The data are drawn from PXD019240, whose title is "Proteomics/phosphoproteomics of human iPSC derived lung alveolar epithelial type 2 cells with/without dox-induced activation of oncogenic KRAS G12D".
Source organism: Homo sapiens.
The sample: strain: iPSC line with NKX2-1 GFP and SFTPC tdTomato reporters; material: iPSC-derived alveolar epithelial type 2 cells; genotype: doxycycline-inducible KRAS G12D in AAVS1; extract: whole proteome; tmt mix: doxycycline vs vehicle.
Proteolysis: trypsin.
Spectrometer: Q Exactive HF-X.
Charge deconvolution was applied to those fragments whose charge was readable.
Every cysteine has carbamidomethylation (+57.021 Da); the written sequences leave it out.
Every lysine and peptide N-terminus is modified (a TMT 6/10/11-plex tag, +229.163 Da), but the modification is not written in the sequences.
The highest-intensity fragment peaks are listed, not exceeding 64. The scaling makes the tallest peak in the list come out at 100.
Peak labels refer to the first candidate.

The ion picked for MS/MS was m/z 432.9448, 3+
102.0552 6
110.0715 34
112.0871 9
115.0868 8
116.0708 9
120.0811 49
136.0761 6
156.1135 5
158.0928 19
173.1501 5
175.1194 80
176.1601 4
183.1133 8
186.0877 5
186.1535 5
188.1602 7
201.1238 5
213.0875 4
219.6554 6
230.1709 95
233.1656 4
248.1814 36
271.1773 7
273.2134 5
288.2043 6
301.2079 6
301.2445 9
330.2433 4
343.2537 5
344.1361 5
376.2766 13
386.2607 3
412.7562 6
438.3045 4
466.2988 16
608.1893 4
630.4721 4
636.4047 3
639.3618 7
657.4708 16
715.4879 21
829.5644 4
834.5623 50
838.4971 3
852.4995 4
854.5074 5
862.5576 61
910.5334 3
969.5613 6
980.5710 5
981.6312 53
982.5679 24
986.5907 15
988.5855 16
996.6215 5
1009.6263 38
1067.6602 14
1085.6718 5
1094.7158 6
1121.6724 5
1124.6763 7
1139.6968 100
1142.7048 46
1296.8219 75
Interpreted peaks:
175.1194 → y1 +R
288.2043 → y2 +L
639.3618 → y5 +GFF
996.6215 → y6 +K
301.2079 → b1 +A
715.4879 → b3 +KG
862.5576 → b4 +F
1009.6263 → b5 +F
158.0928 → y1-NH3
271.1773 → y2-NH3
273.2134 → a1
630.4721 → a2
834.5623 → a4
981.6312 → a5
1296.8219 → parent
112.0871 → immonium R-NH3
120.0811 → immonium F
230.1709 → tag ion
Shortlist:
  AKGFFLR (0.99)
Elemental formula: C57[13C]8H103N13[15N]2O12; Calculated monoisotopic mass: 1295.8120 Da; Precursor mass error: +0.5 ppm; Bonds covered: 6 of 6; Taxon: Homo sapiens; Measured neutral mass: 1295.813 Da; Residues whose order the peaks leave open: none